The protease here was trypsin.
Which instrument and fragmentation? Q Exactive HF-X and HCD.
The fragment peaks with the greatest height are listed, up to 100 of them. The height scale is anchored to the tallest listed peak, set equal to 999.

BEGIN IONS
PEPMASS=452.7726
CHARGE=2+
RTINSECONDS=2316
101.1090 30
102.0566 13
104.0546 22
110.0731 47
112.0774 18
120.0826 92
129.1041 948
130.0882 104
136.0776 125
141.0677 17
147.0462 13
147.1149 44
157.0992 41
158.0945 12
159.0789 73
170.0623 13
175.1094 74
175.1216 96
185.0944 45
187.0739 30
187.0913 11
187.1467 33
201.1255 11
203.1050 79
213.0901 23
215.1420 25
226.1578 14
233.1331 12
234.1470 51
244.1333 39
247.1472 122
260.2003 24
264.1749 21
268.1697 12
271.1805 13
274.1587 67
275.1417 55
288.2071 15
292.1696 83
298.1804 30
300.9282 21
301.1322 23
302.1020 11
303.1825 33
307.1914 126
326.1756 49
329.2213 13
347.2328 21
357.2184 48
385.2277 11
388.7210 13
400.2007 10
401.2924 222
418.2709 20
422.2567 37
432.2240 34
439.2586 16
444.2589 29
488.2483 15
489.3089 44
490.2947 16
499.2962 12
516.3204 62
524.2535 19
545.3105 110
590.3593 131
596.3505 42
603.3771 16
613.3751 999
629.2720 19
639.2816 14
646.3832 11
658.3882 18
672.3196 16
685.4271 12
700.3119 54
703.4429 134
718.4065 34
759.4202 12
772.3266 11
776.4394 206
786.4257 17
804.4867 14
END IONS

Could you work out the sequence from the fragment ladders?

Precursor record: m/z 452.7726 | charge 2+ | neutral mass 903.531 Da.

y ladder, starting at 19.018 for water plus a proton, read from the C-terminus:
y1 175.1216: +156.1038 = R
y2 288.2071: +113.0855 = L/I
y3 401.2924: +113.0853 = L/I
y4 516.3204: +115.0280 = D
y5 613.3751: +97.0547 = P
y6 776.4394: +163.0643 = Y
From: last y ion; to: whole peptide (MH+); difference: 128.10 = K

Sequence matched: KYPDLLR (theoretical mass 903.518 Da). The masses do not tell L from I, so that choice is not read from the ladders.

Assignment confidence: confident
Peak annotations:
m/z 101.1090: a1
m/z 136.0776: imm. Y
m/z 158.0945: y1-NH3
m/z 175.1216: y1
m/z 185.0944: PD-CO internal
m/z 213.0901: PD internal
m/z 264.1749: a2
m/z 271.1805: y2-NH3
m/z 274.1587: b2-H2O
m/z 275.1417: b2-NH3
m/z 288.2071: y2
m/z 292.1696: b2
m/z 307.1914: y5++
m/z 326.1756: PDL internal
m/z 388.7210: y6++
m/z 401.2924: y3
m/z 439.2586: PDLL internal
m/z 444.2589: precursor-NH3++
m/z 499.2962: y4-NH3
m/z 516.3204: y4
m/z 596.3505: y5-NH3
m/z 613.3751: y5
m/z 759.4202: y6-NH3
m/z 776.4394: y6
Apparently also in the isolation window: TTLTAAISK (2+), giving y1 147.1149, b2 203.1050, y2 234.1470, y3 347.2328, y4 418.2709, y5 489.3089, y6 590.3593, y7 703.4429